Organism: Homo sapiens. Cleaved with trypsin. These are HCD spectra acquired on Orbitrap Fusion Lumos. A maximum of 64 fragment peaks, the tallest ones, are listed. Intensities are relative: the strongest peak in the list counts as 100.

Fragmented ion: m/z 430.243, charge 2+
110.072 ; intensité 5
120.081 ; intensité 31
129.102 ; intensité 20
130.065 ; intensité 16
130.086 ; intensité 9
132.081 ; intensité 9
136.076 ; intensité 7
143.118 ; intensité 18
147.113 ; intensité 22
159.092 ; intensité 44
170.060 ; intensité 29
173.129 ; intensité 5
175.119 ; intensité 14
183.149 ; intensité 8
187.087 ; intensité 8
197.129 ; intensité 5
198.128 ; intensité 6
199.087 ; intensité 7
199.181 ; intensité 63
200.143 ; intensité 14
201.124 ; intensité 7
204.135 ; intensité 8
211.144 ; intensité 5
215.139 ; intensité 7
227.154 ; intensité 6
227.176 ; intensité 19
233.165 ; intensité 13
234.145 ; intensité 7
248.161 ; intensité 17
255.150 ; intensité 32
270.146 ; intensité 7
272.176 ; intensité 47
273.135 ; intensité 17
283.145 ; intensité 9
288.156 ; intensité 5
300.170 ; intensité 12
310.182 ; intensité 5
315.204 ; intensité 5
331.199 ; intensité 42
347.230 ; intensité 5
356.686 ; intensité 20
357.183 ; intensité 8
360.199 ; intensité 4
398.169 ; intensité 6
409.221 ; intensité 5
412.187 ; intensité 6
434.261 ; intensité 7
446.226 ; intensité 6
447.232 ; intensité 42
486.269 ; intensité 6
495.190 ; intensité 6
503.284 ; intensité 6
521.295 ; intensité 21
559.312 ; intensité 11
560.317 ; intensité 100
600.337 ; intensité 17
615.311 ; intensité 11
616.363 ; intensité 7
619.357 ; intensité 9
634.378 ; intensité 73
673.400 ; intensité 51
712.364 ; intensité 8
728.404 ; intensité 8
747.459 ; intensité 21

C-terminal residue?
Arginine, i.e. R.

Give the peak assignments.
175.119 y1 +R, 360.199 y3 +QG, 447.232 y4 +S, 560.317 y5 +I, 673.400 y6 +L, 300.170 b2 +WL, 272.176 a2, 159.092 W immonium

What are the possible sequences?
WLISQGR
Probability: 98%

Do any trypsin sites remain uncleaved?
No site was missed.